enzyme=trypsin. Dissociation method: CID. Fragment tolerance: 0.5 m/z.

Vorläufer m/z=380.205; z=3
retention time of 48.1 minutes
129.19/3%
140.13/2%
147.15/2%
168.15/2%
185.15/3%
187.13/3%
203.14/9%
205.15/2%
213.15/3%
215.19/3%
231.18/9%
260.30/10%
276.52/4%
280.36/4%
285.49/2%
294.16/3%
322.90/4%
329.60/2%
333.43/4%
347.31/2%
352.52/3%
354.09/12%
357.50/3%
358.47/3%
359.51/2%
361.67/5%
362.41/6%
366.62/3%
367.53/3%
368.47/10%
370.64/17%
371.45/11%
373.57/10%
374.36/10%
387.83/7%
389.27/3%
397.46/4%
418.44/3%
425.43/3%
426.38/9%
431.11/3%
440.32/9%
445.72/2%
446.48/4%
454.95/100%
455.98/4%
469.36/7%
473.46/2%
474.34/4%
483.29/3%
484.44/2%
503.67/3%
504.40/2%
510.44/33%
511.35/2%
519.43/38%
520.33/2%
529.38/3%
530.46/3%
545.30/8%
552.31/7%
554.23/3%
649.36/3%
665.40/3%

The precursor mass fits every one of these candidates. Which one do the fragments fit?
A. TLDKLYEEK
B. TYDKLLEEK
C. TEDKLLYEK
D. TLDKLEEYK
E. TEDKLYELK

E. Tally of matched b and y ions: 6 for A, 5 for B, 11 for C, 3 for D and 14 for E.

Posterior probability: 99%
Interpreted peaks: [(147.15, "y1+"), (203.14, "a2+"), (231.18, "b2+"), (260.30, "y2+"), (389.27, "y3+"), (440.32, "b7++"), (454.95, "y7++"), (474.34, "b4+"), (510.44, "y8-H2O++"), (519.43, "y8++"), (552.31, "y4+"), (665.40, "y5+")]